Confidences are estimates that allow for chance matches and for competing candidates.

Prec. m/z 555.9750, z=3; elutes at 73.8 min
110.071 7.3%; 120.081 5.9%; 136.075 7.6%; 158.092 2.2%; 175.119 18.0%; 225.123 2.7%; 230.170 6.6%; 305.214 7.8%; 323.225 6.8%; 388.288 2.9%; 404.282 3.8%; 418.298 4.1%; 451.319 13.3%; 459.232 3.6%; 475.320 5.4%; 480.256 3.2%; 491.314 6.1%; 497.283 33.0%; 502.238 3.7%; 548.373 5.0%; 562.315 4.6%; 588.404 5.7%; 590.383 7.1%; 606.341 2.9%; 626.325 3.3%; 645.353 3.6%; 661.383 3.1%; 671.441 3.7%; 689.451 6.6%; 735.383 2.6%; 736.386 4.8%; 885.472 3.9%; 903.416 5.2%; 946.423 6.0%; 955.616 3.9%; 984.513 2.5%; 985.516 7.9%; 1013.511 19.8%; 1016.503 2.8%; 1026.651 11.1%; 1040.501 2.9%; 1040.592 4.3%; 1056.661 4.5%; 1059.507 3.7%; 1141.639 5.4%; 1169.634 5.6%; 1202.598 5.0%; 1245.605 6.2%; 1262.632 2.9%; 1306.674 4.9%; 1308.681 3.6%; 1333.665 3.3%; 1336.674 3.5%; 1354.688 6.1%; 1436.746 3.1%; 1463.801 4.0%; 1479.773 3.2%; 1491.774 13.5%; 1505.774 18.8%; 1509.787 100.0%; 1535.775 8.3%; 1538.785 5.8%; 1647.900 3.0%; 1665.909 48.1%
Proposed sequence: [+304.2071]-VSVISVEEPPQR, carrying a sodium ion in place of a proton (+21.982 Da) at an undetermined site (confidence 90%)
Protein: Electron transfer flavoprotein subunit beta (Etfb, Q9DCW4)
Organism: Mus musculus
Peaks accounted for:
175.12,y1 +R
497.28,y4 +PPQ
626.33,y5 +E
1262.63,y11
404.28,b1 +[+304.2071]-V
491.31,b2 +S
590.38,b3 +V
1040.59,b7
1169.63,b8 +E
158.09,y1-NH3
480.26,y4-NH3
946.42,y8-NH3
1059.51,y9-NH3
1245.61,y11-NH3
1141.64,a8
1665.91,precursor
305.21,intact tag

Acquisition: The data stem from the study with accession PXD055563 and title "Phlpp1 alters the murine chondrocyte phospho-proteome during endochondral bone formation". Sample: Mus musculus. Sample conditions: material: chondrocytes; extract: total protein (unenriched); fraction: 01. The proteins underwent trypsin digestion. Source instrument: Orbitrap Fusion Lumos.